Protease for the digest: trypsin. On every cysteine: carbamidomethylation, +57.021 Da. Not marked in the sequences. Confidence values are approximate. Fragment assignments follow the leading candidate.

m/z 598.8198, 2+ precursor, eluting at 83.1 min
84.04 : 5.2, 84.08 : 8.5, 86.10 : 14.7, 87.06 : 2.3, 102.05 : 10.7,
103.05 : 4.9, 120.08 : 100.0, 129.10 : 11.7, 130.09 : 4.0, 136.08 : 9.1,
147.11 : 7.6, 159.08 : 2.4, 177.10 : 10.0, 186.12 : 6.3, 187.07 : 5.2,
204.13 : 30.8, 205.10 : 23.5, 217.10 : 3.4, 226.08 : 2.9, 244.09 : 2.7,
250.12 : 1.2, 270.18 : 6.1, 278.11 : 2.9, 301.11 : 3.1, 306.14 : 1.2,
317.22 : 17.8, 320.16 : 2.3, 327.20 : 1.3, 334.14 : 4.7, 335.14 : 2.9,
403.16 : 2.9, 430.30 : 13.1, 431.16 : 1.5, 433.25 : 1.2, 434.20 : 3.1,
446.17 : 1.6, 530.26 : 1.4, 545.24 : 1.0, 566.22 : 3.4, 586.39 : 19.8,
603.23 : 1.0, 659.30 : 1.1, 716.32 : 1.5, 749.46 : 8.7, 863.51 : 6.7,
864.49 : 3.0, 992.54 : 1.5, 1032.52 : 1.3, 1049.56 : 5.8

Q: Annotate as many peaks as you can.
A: {"y1": 147.11, "y2": 204.13, "y3": 317.22, "y4": 430.30, "y6": 586.39, "y7": 749.46, "y9": 992.54, "y10": 1049.56, "b2": 205.10, "b3": 334.14, "y1-18": 129.10, "y1-17": 130.09, "y2-18": 186.12, "b4-17": 431.16, "b10-18": 1032.52, "a2": 177.10, "a3": 306.14, "GE-28 internal": 159.08, "GE internal": 187.07, "EN-18 internal": 226.08, "EN internal": 244.09, "NY-28 internal": 250.12, "GVL internal": 270.18, "NY internal": 278.11, "GEN internal": 301.11, "YGV internal": 320.16, "NYG internal": 335.14, "YGVL internal": 433.25, "NYGV internal": 434.20, "E-18 immonium": 84.04, "K-17 immonium": 84.08, "L/I immonium": 86.10, "N immonium": 87.06, "E immonium": 102.05, "F immonium": 120.08, "Y immonium": 136.08}

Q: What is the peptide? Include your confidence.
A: FGENYGVLLGK
Estimated confidence: very strong, 99%

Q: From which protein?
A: Thiol peroxidase (tpx, O25151, Helicobacter pylori), residues 113 to 123.

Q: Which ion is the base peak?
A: At m/z 120.08 the ion is F immonium, which denotes the immonium ion of phenylalanine.